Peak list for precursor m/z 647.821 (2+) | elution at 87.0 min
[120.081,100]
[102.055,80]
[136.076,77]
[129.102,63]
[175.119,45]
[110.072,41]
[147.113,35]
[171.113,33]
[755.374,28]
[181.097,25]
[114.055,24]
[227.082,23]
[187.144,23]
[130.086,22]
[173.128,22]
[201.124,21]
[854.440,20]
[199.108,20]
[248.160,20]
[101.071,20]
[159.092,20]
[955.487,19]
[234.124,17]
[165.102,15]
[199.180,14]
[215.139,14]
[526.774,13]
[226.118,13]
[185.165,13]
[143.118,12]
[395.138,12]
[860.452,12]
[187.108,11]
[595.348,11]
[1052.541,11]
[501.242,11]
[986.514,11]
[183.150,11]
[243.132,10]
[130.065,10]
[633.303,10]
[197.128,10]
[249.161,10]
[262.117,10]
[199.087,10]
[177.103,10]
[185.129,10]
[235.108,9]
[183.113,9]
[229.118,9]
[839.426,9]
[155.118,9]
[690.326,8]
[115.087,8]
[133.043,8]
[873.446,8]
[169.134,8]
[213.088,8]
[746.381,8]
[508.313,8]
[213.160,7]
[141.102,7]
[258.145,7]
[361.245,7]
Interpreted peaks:
147.11,y1
248.16,y2
361.25,y3
508.31,y4
595.35,y5
755.37,y6
854.44,y7
955.49,y8
1052.54,y9
526.77,y9++
114.06,b1
129.10,y1-H2O
130.09,y1-NH3
395.14,int C(cam)SF
102.06,Imm-E
120.08,Imm-F
133.04,Imm-C(cam)
Putative peptide: (ac)-AEPTVC(cam)SFLTK
Assignment confidence: 0.99
Molecular formula: C57H91N13O19S | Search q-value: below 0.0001 | Source protein: Zinc finger CCCH-type antiviral protein 1-like (ZC3HAV1L, Q96H79) | Observed mass: 1293.627 Da

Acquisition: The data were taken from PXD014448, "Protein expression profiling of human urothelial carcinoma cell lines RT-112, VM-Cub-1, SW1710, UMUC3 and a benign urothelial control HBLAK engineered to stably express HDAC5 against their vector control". Species of origin: Homo sapiens. Experimental condition: strain: UM-UC-3; material: cultured cells; genotype: empty vector control; health: urothelial carcinoma; medium: DMEM GlutaMAX with 10% fetal calf serum. The protease here was trypsin. Tandem mass spectra were obtained on Q Exactive by means of HCD fragmentation.